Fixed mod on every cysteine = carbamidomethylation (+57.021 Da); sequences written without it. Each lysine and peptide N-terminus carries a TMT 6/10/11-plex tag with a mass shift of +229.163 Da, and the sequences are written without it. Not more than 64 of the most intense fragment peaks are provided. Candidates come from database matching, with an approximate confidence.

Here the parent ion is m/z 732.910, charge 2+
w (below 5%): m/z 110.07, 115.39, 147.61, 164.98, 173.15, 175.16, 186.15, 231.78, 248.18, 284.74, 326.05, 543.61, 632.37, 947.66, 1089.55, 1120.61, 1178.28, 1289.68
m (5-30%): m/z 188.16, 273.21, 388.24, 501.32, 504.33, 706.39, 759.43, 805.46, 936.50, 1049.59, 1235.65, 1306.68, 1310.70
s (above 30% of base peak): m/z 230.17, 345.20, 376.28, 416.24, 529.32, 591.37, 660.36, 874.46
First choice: DALMVDSQK (very high, 99%)
Modified residues: only the fixed ones
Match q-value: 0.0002
From protein: 5'-AMP-activated protein kinase subunit beta-1 (PRKAB1, Q9Y478)
Residues: 164-172
Measured neutral mass: 1463.805 Da
Peptide ends: one end was not made by the enzyme
Assigned peaks:
  230.17 cleaved tag
  345.20 b1+
  376.28 y1+
  388.24 a2+
  416.24 b2+
  501.32 a3+
  504.33 y2+
  529.32 b3+
  591.37 y3+
  660.36 b4+
  706.39 y4+
  759.43 b5+
  805.46 y5+
  874.46 b6+
  936.50 y6+
  1049.59 y7+
  1089.55 b8+

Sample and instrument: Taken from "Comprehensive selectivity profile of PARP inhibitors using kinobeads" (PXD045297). Sample organism: Homo sapiens. Recorded for this sample: material: lysate mix of HEK293, K-562, HepG2 cells and placenta; method: kinobeads pull-down, TMT labelled. Cleavage enzyme: trypsin.